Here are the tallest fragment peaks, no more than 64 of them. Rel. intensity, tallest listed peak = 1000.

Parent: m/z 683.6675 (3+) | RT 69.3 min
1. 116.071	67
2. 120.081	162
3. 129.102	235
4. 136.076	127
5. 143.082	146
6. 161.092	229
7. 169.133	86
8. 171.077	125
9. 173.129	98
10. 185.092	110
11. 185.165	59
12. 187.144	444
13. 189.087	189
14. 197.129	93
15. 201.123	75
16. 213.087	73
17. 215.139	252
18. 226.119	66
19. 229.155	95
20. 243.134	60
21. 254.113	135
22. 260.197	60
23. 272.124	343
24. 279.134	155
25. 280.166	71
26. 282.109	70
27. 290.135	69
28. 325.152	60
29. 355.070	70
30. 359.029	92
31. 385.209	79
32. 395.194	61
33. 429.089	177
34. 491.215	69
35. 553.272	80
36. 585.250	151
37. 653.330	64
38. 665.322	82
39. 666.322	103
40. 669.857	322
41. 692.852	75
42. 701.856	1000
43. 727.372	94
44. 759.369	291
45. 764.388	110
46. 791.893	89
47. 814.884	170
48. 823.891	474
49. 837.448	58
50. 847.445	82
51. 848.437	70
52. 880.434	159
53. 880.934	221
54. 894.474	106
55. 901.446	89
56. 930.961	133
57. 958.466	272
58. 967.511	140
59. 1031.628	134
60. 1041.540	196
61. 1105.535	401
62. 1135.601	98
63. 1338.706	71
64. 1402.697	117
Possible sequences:
1. TSTIEDPSIFGHVEEM[Oxidation]LK 99%
PTMs: oxidation on M16
Chemical formula: C89H141N21O32S
Precursor mass error: +1.7 ppm
Backbone bonds with an ion: 12 of 17
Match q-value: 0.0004
Measured neutral mass: 2047.981 Da
Order not fixed by the main ion series: T1-S2, S8-I9, E14-M16, L17-K18
Annotation: 120.081 F immonium; 129.102 y_1-H2O; 161.092 a_2; 171.077 b_2-H2O; 173.129 internal-SI-CO; 185.092 internal-PS; 187.144 internal-TI-CO; 189.087 b_2; 197.129 internal-TI-H2O; 201.123 internal-SI; 213.087 internal-DP; 215.139 internal-TI; 243.134 internal-IE; 260.197 y_2; 272.124 b_3-H2O; 290.135 b_3; 385.209 b_4-H2O; 553.272 y_9++; 653.330 y_11++; 665.322 y_5; 669.857 y_12-CH4SO++; 701.856 y_12++; 727.372 y_13-CH4SO++; 759.369 y_13++; 764.388 y_6; 791.893 y_14-CH4SO++; 814.884 y_14-H2O++; 823.891 y_14++; 837.448 y_7-CH4SO; 848.437 y_15-CH4SO++; 880.434 y_15++; 880.934 y_15++ iso1; 894.474 y_8-CH4SO; 901.446 y_7; 930.961 y_16++; 958.466 y_8; 1041.540 y_9-CH4SO; 1105.535 y_9; 1338.706 y_12-CH4SO; 1402.697 y_12

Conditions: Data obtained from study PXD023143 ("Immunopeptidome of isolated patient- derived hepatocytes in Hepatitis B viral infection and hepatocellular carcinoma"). The sample under study is from Homo sapiens. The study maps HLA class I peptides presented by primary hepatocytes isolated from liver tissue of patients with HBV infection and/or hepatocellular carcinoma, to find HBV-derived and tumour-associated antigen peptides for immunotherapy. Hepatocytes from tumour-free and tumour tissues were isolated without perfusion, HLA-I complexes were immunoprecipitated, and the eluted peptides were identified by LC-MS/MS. No protease was added before measurement. Which instrument and fragmentation? Orbitrap Fusion Lumos and HCD.